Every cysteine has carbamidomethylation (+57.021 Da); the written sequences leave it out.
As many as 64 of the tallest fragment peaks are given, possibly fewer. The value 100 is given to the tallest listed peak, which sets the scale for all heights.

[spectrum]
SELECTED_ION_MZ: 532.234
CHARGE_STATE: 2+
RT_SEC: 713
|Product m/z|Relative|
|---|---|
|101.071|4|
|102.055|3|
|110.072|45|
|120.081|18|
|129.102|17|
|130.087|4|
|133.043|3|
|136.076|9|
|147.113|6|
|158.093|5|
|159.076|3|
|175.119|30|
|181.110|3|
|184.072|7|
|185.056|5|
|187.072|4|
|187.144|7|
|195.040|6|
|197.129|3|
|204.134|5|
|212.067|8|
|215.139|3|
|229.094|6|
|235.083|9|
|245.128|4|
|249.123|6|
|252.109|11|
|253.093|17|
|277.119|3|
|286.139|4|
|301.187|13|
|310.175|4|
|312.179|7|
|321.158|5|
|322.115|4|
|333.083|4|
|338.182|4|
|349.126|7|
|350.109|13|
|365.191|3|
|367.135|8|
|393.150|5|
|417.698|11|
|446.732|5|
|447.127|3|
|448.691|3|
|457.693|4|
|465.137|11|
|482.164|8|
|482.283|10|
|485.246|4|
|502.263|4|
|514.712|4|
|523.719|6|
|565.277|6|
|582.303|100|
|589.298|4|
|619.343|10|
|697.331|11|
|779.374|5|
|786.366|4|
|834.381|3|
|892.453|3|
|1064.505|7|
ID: DNHDPFYR
Confidence: almost certain, 99%
Molecular formula: C47H62N14O15
Calculated mass: 1062.4519 Da
Bond coverage: 6 of 7
Source protein: Eukaryotic translation initiation factor 5 (TIF5, P38431)
Protein positions: 8-15
Protein's organism: Saccharomyces cerevisiae
Precursor neutral mass: 1062.453 Da
What each peak is:
y4: 582.303
imm. H: 110.072
y1: 175.119
imm. F: 120.081
internal HD: 253.093
b3-NH3: 350.109
b4-NH3: 465.137
y5: 697.331
y6++: 417.698
internal NH: 252.109
imm. Y: 136.076
b4: 482.164
b3: 367.135
b2-H2O: 212.067
b3-H2O: 349.126
prec-NH3++: 523.719
y4-NH3: 565.277
y2-NH3: 321.158
y1-NH3: 158.093
internal PF: 245.128
y2: 338.182
y3: 485.246
y6: 834.381

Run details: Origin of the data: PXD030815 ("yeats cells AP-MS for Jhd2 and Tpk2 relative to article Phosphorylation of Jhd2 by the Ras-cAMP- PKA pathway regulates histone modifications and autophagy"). The sample under study is from Saccharomyces cerevisiae. The proteins underwent trypsin digestion. Instrument: Q Exactive HF (fragmentation by HCD).